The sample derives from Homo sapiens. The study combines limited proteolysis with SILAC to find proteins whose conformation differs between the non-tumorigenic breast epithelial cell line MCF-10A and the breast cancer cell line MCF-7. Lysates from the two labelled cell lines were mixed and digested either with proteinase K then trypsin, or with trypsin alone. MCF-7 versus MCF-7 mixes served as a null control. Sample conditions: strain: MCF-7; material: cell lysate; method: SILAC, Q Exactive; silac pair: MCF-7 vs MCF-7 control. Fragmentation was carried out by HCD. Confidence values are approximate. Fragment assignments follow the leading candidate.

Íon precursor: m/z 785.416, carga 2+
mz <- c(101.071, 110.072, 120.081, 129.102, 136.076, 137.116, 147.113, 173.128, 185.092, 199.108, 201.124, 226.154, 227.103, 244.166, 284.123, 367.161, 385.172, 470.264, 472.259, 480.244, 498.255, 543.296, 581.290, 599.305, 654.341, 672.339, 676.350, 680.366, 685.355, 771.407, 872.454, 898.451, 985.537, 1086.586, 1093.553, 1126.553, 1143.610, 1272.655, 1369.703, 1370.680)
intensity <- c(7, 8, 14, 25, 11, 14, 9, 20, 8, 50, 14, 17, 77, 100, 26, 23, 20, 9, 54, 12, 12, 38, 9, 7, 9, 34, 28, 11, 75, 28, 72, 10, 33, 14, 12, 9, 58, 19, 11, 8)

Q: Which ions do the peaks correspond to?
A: y(1)-H2O 129.102 | y(1) 147.113 | a(2) 173.128 | int(SP) 185.092 | int(PE-CO) 199.108 | b(2) 201.124 | y(2)-H2O 226.154 | int(PE) 227.103 | y(2) 244.166 | int(PEG) 284.123 | int(PEGT) 385.172 | y(4) 472.259 | int(PEGTL) 498.255 | y(5) 543.296 | int(PEGTLT) 599.305 | y(6) 672.339 | y(13)-H2O^2+ 676.350 | b(7)-H2O 680.366 | y(13)^2+ 685.355 | y(7) 771.407 | y(8) 872.454 | y(9) 985.537 | y(10) 1086.586 | y(11) 1143.610 | y(12) 1272.655 | y(13) 1369.703

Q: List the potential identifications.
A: LSPEGTLTVEAPMPK
Certainty: very strong

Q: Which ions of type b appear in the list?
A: b2.

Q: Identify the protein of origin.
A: Heat shock protein beta-1 (HSPB1, P04792), residues 157 to 171.